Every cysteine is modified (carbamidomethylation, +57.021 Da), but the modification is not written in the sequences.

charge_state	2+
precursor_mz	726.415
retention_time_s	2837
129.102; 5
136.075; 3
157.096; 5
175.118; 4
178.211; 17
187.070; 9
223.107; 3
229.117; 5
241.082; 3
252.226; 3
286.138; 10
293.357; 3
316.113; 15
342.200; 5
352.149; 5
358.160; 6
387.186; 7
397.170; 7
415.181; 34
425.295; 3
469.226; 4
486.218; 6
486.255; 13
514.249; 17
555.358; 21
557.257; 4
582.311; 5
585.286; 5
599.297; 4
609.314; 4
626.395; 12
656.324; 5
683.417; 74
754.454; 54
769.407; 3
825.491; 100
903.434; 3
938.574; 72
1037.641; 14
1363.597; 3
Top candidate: VGEEVIAAGAPLGLR
How sure: secure
PTMs: none; Elemental formula: C64H110N18O20; Calculated mass: 1450.8144 Da; Explained intensity: 85%; Bonds covered: 10 of 14; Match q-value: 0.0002; Neutral mass: 1450.815 Da; Stretches of unproven order: V1-G2, P11-L14
Fragment ions: 129.102 -> a2 | 157.096 -> b2 | 175.118 -> y1 | 187.070 -> int. GE | 229.117 -> int. EV | 286.138 -> b3 | 316.113 -> int. GEE | 342.200 -> int. EVI | 358.160 -> int. EEV | 387.186 -> a4 | 397.170 -> b4-H2O | 415.181 -> b4 | 486.255 -> a5 | 514.249 -> b5 | 555.358 -> y5 | 626.395 -> y6 | 683.417 -> y7 | 754.454 -> y8 | 769.407 -> b8 | 825.491 -> y9 | 938.574 -> y10 | 1037.641 -> y11

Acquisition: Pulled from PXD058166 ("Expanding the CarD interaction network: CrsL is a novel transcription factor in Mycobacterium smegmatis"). The sample was sourced from Mycolicibacterium smegmatis. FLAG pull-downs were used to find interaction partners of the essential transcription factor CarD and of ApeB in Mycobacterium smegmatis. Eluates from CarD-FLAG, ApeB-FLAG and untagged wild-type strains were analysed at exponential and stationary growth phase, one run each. Sample details: material: cells; genotype: CarD-FLAG; treatment: anhydrotetracycline induction; dose: 1 ng/mL anhydrotetracycline; time: stationary phase (24 h); medium: Middlebrook 7H9 with 0.2% glycerol and 0.05% Tween 80; extract: anti-FLAG immunoprecipitation eluate. Peptides were generated by digestion with trypsin. The peptide ions were fragmented by HCD; the mass spectrometer was Orbitrap Fusion Lumos.